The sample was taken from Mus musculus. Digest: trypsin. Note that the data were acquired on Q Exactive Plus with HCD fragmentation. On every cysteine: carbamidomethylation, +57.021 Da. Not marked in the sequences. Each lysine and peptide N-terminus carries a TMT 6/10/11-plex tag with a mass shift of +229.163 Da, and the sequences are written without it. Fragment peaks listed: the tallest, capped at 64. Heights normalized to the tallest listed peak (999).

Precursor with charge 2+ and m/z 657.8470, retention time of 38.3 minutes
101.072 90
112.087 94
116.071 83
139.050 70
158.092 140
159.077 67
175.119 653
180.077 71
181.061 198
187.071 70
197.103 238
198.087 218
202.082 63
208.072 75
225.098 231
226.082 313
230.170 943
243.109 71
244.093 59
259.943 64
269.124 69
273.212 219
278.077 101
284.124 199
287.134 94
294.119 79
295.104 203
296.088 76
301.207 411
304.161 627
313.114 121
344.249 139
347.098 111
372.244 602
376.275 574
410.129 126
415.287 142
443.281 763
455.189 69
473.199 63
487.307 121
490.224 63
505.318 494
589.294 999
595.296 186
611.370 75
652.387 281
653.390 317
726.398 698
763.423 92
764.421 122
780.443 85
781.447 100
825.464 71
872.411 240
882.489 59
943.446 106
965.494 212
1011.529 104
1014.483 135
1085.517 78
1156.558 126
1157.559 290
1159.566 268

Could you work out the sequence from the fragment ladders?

The uncharged mass of the precursor at m/z 657.8470 (2+) is 1313.679 Da.

y ions: C-terminus first, starting mass water plus a proton (19.018):
y1 175.119: +156.101 = R
y2 304.161: +129.042 = E
y ion 490.224: +186.063 = a gap consistent with W, or A + D, or E + G
y ion 589.294: +99.070 = V
y ion 872.411: +283.117 = a gap consistent with P + W
y ion 943.446: +71.035 = A
y ion 1014.483: +71.037 = A
The last y ion falls 300.20 short of MH+, which corresponds to A with the terminal +229.16

Reading the b ions from the N-terminus, with a proton (1.007) as the start:
b1 301.207: +300.200 = A with the terminal +229.16
b2 372.244: +71.037 = A
b3 443.281: +71.037 = A
b5 611.370: +168.089 = a gap consistent with A + P
b6 726.398: +115.028 = D
b7 825.464: +99.066 = V
b8 882.489: +57.025 = G
b9 1011.529: +129.040 = E
MH+ - H2O - last b ion: 285.15 = a gap consistent with E + R, or V + W

These singly charged ions give only part of the sequence: AAA<gap 168.089>DVGEER.

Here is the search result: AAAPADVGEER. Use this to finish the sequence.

PA accounts for the 168.089 gap (calc. 168.090).
Calculated mass 1313.678 Da; observed 1313.679 Da.

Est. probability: 99%
Assigned peaks: 175.119 (y1); 304.161 (y2); 490.224 (y4); 589.294 (y5); 872.411 (y8); 943.446 (y9); 1014.483 (y10); 301.207 (b1); 372.244 (b2); 443.281 (b3); 611.370 (b5); 726.398 (b6); 825.464 (b7); 882.489 (b8); 1011.529 (b9); 158.092 (y1-NH3); 287.134 (y2-NH3); 473.199 (y4-NH3); 273.212 (a1); 344.249 (a2); 415.287 (a3); 159.077 (int(AD-CO)); 187.071 (int(AD)); 284.124 (int(PAD)); 112.087 (R-NH3 immonium); 230.170 (intact tag)